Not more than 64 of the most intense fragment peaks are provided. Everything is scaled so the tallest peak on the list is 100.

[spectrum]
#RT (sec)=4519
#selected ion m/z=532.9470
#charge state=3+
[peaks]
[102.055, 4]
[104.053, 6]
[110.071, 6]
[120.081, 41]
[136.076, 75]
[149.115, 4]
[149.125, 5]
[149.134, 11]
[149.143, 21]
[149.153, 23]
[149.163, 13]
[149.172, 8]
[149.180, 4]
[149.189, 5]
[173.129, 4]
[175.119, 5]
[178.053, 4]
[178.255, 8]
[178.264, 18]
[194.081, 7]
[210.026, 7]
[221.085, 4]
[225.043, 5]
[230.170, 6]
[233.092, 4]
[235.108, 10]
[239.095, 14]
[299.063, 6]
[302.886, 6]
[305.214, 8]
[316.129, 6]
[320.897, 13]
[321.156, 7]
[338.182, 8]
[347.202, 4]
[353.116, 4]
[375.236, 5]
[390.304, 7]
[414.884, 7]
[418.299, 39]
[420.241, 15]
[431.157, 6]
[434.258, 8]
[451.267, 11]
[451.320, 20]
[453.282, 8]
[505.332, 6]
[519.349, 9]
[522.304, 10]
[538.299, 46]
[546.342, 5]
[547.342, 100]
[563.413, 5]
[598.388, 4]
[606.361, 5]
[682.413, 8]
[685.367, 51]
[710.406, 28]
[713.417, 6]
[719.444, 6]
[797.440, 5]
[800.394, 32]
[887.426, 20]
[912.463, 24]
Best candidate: (tmtpro)-LEYSDFSIRY 99%
Monoisotopic mass: 1595.8156 Da; Matched intensity: 61%; Bonds covered: 8 of 9; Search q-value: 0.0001; Taxon: Mus musculus; Residues whose order the peaks leave open: R9-Y10
Peak identities: 338.182 is y2, 451.267 is y3, 538.299 is y4, 685.367 is y5, 800.394 is y6, 887.426 is y7, 418.299 is b1, 547.342 is b2, 710.406 is b3, 797.440 is b4, 912.463 is b5, 321.156 is y2-NH3, 390.304 is a1, 519.349 is a2, 682.413 is a3, 235.108 is FS internal, 102.055 is imm E, 120.081 is imm F, 136.076 is imm Y, 305.214 is intact tag

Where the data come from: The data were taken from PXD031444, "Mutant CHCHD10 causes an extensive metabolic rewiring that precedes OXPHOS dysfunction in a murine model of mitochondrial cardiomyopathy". The sample derives from Mus musculus. The sample: material: heart. Digest: trypsin. Which instrument and fragmentation? Orbitrap Fusion Lumos and HCD.